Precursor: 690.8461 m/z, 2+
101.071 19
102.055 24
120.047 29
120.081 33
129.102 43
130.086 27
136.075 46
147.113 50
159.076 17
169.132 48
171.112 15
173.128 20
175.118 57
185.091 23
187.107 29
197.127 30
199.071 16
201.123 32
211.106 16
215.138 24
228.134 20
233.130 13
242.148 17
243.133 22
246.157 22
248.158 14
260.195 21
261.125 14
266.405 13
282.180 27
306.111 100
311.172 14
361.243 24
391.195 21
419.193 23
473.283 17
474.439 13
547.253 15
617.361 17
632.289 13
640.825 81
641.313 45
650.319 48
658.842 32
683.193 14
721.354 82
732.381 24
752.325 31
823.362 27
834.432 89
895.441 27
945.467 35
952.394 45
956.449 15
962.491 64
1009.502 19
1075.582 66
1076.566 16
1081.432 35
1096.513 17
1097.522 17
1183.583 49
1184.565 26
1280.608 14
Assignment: TGM(+15.99)LQIAC(+57.02)ETIK, probability 99%
PTMs: oxidation on M3 and carbamidomethylation on C8; Monoisotopic mass: 1379.6789 Da; Share of listed intensity explained: 41%; Observed mass: 1379.678 Da
Peak labels:
  101.071 immonium Q
  102.055 immonium E
  129.102 y1-H2O
  130.086 y1-NH3
  147.113 y1
  159.076 b2
  260.195 y2
  306.111 b3
  361.243 y3
  419.193 b4
  547.253 b5
  650.319 y5
  658.842 parent-CH4SO++
  721.354 y6
  834.432 y7
  945.467 y8-NH3
  956.449 b9-CH4SO
  962.491 y8
  1075.582 y9

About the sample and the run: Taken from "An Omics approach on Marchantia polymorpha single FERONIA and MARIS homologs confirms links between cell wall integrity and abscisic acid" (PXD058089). The origin of the sample is Marchantia polymorpha. Sample details: run type: fraction series; material: thallus with rhizoids; pooled conditions: Tak-1, Tak-2, Mpfer-1, Mpmri-1; extract: strong cation exchange fractionation; fraction: SCX fraction 5. The digest was prepared with trypsin. Mass spectrometer: Q Exactive Plus. Fragmentation method: HCD.